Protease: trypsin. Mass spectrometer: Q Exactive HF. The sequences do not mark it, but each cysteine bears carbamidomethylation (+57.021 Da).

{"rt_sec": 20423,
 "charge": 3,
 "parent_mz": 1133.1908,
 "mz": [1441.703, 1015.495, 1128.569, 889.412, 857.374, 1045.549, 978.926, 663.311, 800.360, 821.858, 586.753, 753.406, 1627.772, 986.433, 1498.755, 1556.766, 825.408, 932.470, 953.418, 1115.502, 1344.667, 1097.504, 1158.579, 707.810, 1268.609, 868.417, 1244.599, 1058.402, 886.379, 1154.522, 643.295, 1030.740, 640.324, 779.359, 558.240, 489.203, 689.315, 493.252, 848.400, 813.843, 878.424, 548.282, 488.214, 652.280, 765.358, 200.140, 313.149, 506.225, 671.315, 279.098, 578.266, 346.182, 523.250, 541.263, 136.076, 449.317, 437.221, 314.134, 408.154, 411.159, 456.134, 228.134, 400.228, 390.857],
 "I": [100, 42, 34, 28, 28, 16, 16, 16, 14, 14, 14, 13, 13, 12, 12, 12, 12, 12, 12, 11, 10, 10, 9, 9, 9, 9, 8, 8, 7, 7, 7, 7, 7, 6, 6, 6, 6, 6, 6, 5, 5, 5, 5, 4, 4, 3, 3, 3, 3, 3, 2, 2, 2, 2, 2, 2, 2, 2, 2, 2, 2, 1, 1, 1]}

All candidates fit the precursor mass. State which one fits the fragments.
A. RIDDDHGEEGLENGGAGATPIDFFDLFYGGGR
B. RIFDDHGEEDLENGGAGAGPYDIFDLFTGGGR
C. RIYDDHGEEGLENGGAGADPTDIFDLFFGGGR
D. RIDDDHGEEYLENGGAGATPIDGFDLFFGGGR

Result: C, RIYDDHGEEGLENGGAGADPTDIFDLFFGGGR.

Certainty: 0.99
Interpreted peaks: y_4 (346.182), y_5 (493.252), y_6 (640.324), y_7 (753.406), y_8 (868.417), y_9 (1015.495), y_10 (1128.569), y_12 (1344.667), y_13 (1441.703), y_14 (1556.766), y_15 (1627.772), y_17^2 (878.424), b_4 (548.282), b_5 (663.311), b_6 (800.360), b_7 (857.374), b_8 (986.433), b_9^2 (558.240), b_10^2 (586.753), b_11^2 (643.295), b_12^2 (707.810), b_15^2 (821.858), b_19^2 (978.926), int(YD) (279.098), int(DPT) (314.134), int(PTDIFD) (689.315), imm. Y (136.076)